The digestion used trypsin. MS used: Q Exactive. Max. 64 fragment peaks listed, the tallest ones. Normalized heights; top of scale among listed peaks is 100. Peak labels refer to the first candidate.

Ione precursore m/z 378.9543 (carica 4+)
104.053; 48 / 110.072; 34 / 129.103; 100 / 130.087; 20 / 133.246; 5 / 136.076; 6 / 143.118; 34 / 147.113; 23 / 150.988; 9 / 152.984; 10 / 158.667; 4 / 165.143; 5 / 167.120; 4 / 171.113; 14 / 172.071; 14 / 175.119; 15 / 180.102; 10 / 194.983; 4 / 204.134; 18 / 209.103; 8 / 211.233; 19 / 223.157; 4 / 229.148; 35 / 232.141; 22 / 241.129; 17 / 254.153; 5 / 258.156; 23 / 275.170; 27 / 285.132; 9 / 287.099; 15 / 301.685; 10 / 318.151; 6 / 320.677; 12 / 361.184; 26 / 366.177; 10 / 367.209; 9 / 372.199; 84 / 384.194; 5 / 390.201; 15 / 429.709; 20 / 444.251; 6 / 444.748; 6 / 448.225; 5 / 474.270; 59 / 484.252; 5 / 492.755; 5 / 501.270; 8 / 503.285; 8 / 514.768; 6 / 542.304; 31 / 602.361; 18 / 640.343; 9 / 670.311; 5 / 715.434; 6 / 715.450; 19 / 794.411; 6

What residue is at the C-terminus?
Residue: lysine (K).

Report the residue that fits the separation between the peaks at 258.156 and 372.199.
The match is asparagine (N): gap 114.043, residue mass 114.043.

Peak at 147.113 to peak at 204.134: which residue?
Taking the difference yields 57.021, in agreement with glycine (G), residue mass 57.021.

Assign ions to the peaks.
147.113 y1 +K
204.134 y2 +G
275.170 y3 +A
390.201 y4 +D
503.285 y5 +I
640.343 y6 +H
320.677 y6^2
429.709 y8^2 +M(ox)A
514.768 y10^2 +GI
258.156 b2 +TR
372.199 b3 +N
542.304 b5 +IG
129.103 y1-H2O
130.087 y1-NH3
794.411 y8-CH4SO
241.129 b2-NH3
143.118 int. IG-CO
171.113 int. IG
209.103 int. AH
318.151 int. GIM(ox)
366.177 int. HID
104.053 Imm-M
110.072 Imm-H

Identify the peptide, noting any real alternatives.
{"TRNIGIM(ox)AHIDAGK": 0.99}

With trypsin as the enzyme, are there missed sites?
Number missed: 1, directly after R2.

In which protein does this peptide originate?
Elongation factor G (fusA, P80868), residues 10 to 23.